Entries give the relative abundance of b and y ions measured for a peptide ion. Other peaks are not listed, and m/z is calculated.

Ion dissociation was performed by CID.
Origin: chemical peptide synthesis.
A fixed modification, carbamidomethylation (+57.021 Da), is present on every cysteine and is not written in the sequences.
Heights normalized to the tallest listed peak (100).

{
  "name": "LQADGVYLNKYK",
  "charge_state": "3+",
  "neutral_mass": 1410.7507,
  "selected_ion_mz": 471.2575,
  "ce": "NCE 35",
  "peaks": [[242.150, 8, "b2"], [414.734, 3, "y6²⁺"], [492.779, 4, "y8²⁺"], [550.293, 6, "y9²⁺"], [552.314, 2, "y4"], [584.304, 2, "b6"], [585.811, 100, "y10²⁺"], [649.841, 20, "y11²⁺"], [665.398, 2, "y5"], [828.461, 2, "y6"]]
}

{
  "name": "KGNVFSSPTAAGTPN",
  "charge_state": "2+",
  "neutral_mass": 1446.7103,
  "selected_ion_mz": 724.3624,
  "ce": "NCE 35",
  "peaks": [[230.114, 28, "y2"], [331.161, 3, "y3"], [388.183, 3, "y4"], [399.235, 2, "b4"], [459.220, 4, "y5"], [530.257, 3, "y6"], [546.303, 5, "b5"], [559.285, 3, "b12²⁺"], [609.809, 15, "b13²⁺"], [633.336, 5, "b6"], [658.336, 4, "b14²⁺"], [815.389, 4, "y9"], [902.421, 3, "y10"], [918.468, 4, "b9"], [989.505, 12, "b10"], [1049.490, 3, "y11"], [1060.542, 18, "b11"], [1117.564, 6, "b12"], [1218.611, 100, "b13"]]
}

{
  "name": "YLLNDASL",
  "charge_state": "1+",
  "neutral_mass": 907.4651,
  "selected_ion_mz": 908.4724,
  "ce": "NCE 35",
  "peaks": [[277.155, 8, "b2"], [390.239, 18, "b3"], [405.198, 1, "y4"], [504.282, 24, "b4"], [519.241, 32, "y5"], [619.309, 86, "b5"], [632.325, 94, "y6"], [690.346, 100, "b6"], [745.409, 4, "y7"], [777.378, 78, "b7"]]
}

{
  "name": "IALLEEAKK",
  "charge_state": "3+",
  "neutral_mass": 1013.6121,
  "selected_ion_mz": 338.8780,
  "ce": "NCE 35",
  "peaks": [[147.113, 1, "y1"], [173.626, 2, "y3²⁺"], [185.128, 20, "b2"], [238.147, 2, "y4²⁺"], [298.213, 2, "b3"], [302.669, 1, "y5²⁺"], [359.211, 9, "y6²⁺"], [415.753, 100, "y7²⁺"], [451.271, 98, "y8²⁺"], [475.287, 2, "y4"], [604.330, 3, "y5"]]
}

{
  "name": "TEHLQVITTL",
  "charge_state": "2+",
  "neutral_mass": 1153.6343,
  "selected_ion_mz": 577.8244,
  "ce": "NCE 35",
  "peaks": [[233.150, 29, "y2"], [334.197, 36, "y3"], [411.229, 7, "b7²⁺"], [447.281, 20, "y4"], [461.753, 5, "b8²⁺"], [481.241, 3, "b4"], [512.277, 40, "b9²⁺"], [546.350, 14, "y5"], [609.299, 10, "b5"], [674.408, 2, "y6"], [708.367, 31, "b6"], [821.452, 100, "b7"], [922.499, 44, "b8"], [924.551, 2, "y8"], [1023.547, 9, "b9"]]
}

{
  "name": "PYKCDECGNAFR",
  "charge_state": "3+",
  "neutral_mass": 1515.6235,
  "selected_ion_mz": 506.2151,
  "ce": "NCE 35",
  "peaks": [[175.119, 8, "y1"], [261.123, 9, "b2"], [275.128, 1, "b4²⁺"], [322.187, 19, "y2"], [332.642, 32, "b5²⁺"], [362.663, 12, "y6²⁺"], [389.218, 5, "b3"], [393.224, 29, "y3"], [397.163, 7, "b6²⁺"], [427.185, 4, "y7²⁺"], [477.178, 20, "b7²⁺"], [484.698, 1, "y8²⁺"], [549.249, 5, "b4"], [562.710, 6, "b9²⁺"], [564.289, 79, "y5"], [598.229, 5, "b10²⁺"], [628.761, 81, "y10²⁺"], [664.276, 22, "b5"], [671.763, 2, "b11²⁺"], [710.293, 100, "y11²⁺"], [724.320, 37, "y6"], [793.319, 7, "b6"], [853.362, 12, "y7"], [953.349, 1, "b7"], [968.389, 2, "y8"], [1128.420, 6, "y9"]]
}

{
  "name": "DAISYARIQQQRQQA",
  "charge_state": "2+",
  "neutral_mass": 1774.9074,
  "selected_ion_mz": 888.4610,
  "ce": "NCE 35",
  "peaks": [[502.273, 4, "y4"], [578.321, 2, "y9²⁺"], [613.839, 3, "y10²⁺"], [621.288, 1, "b6"], [630.332, 5, "y5"], [695.371, 2, "y11²⁺"], [715.879, 8, "b12²⁺"], [738.887, 4, "y12²⁺"], [758.390, 8, "y6"], [777.389, 10, "b7"], [779.908, 5, "b13²⁺"], [795.429, 19, "y13²⁺"], [830.948, 100, "y14²⁺"], [843.937, 15, "b14²⁺"], [890.473, 1, "b8"], [999.533, 12, "y8"], [1018.532, 10, "b9"], [1146.590, 6, "b10"], [1274.649, 5, "b11"], [1389.735, 2, "y11"]]
}

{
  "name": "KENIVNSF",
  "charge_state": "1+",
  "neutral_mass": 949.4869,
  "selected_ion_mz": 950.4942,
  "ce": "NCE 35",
  "peaks": [[367.161, 4, "y3"], [372.188, 6, "b3"], [466.230, 6, "y4"], [485.272, 26, "b4"], [579.314, 2, "y5"], [584.340, 100, "b5"], [693.357, 6, "y6"], [698.383, 36, "b6"], [785.415, 62, "b7"], [822.399, 3, "y7"]]
}

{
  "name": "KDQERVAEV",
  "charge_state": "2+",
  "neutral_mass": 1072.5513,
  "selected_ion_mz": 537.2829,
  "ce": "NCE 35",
  "peaks": [[244.129, 6, "b2"], [247.129, 3, "y2"], [318.166, 2, "y3"], [329.169, 8, "b5²⁺"], [372.188, 2, "b3"], [378.704, 2, "b6²⁺"], [414.222, 9, "b7²⁺"], [415.722, 2, "y7²⁺"], [417.234, 3, "y4"], [473.235, 3, "y8²⁺"], [478.743, 79, "b8²⁺"], [501.230, 13, "b4"], [573.336, 7, "y5"], [657.331, 3, "b5"], [702.378, 8, "y6"], [756.400, 7, "b6"], [827.437, 10, "b7"], [830.437, 28, "y7"], [945.464, 100, "y8"], [956.480, 9, "b8"]]
}

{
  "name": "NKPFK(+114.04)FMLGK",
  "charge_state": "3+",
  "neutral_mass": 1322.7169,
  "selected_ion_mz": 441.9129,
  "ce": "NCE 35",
  "peaks": [[147.113, 3, "y1"], [204.134, 22, "y2"], [224.633, 8, "y4²⁺"], [243.145, 15, "b2"], [244.137, 2, "b4²⁺"], [298.167, 6, "y5²⁺"], [317.218, 42, "y3"], [365.206, 31, "b5²⁺"], [419.236, 29, "y6²⁺"], [448.259, 26, "y4"], [487.266, 25, "b4"], [492.770, 4, "y7²⁺"], [504.260, 22, "b7²⁺"], [541.297, 100, "y8²⁺"], [560.802, 15, "b8²⁺"], [589.313, 8, "b9²⁺"], [595.327, 69, "y5"], [605.344, 36, "y9²⁺"], [729.404, 2, "b5"], [837.465, 2, "y6"]]
}

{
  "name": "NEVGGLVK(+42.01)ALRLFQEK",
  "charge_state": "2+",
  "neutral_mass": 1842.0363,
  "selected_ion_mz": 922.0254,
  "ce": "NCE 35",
  "peaks": [[276.155, 4, "y2"], [343.161, 7, "b3"], [400.183, 1, "b4"], [404.214, 5, "y3"], [457.204, 2, "b5"], [551.282, 16, "y4"], [570.288, 5, "b6"], [587.851, 2, "y9²⁺"], [590.346, 4, "b11²⁺"], [637.385, 5, "y10²⁺"], [646.888, 3, "b12²⁺"], [664.366, 19, "y5"], [669.357, 4, "b7"], [693.927, 6, "y11²⁺"], [720.422, 2, "b13²⁺"], [722.438, 13, "y12²⁺"], [750.948, 39, "y13²⁺"], [784.451, 3, "b14²⁺"], [800.483, 100, "y14²⁺"], [820.468, 47, "y6"], [839.462, 6, "b8"], [848.973, 7, "b15²⁺"], [865.004, 11, "y15²⁺"], [910.499, 3, "b9"], [933.552, 23, "y7"], [1004.589, 51, "y8"], [1023.583, 7, "b10"], [1174.694, 75, "y9"], [1179.684, 34, "b11"], [1273.763, 42, "y10"], [1292.769, 28, "b12"], [1386.847, 6, "y11"], [1439.837, 41, "b13"], [1443.868, 10, "y12"], [1500.890, 39, "y13"], [1567.896, 25, "b14"], [1599.958, 6, "y14"], [1696.938, 10, "b15"]]
}

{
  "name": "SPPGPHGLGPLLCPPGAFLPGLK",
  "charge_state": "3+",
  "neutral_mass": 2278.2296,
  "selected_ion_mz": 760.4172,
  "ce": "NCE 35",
  "peaks": [[414.271, 8, "y4"], [450.271, 10, "y9²⁺"], [498.797, 100, "y10²⁺"], [505.775, 4, "b11²⁺"], [527.355, 2, "y5"], [562.317, 14, "b12²⁺"], [573.278, 2, "b6"], [578.813, 17, "y11²⁺"], [630.299, 3, "b7"], [635.355, 4, "y12²⁺"], [642.332, 35, "b13²⁺"], [674.424, 6, "y6"], [690.858, 16, "b14²⁺"], [691.897, 3, "y13²⁺"], [739.385, 8, "b15²⁺"], [740.423, 4, "y14²⁺"], [743.383, 14, "b8"], [745.461, 4, "y7"], [800.405, 3, "b9"], [802.482, 5, "y8"], [803.414, 6, "b17²⁺"], [853.987, 3, "y17²⁺"], [876.948, 3, "b18²⁺"], [897.458, 1, "b10"], [899.535, 26, "y9"], [922.516, 1, "y18²⁺"], [933.490, 14, "b19²⁺"], [982.017, 1, "b20²⁺"], [996.588, 83, "y10"], [999.553, 3, "y20²⁺"], [1010.542, 7, "b11"], [1048.080, 8, "y21²⁺"], [1067.069, 3, "b22²⁺"], [1123.626, 16, "b12"], [1156.618, 10, "y11"], [1283.656, 37, "b13"]]
}

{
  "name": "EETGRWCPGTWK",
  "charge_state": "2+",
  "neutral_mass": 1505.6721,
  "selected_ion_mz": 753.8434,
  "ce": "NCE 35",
  "peaks": [[333.192, 39, "y2"], [380.175, 11, "b6²⁺"], [434.240, 18, "y3"], [460.190, 14, "b7²⁺"], [467.716, 4, "y7²⁺"], [491.261, 11, "y4"], [508.716, 7, "b8²⁺"], [537.227, 11, "b9²⁺"], [573.263, 21, "b5"], [574.277, 18, "y9²⁺"], [587.751, 7, "b10²⁺"], [588.314, 96, "y5"], [624.801, 54, "y10²⁺"], [680.791, 29, "b11²⁺"], [689.322, 100, "y11²⁺"], [919.373, 64, "b7"], [934.424, 18, "y7"], [1016.425, 11, "b8"], [1073.447, 14, "b9"], [1147.547, 7, "y9"], [1174.495, 29, "b10"], [1360.574, 21, "b11"]]
}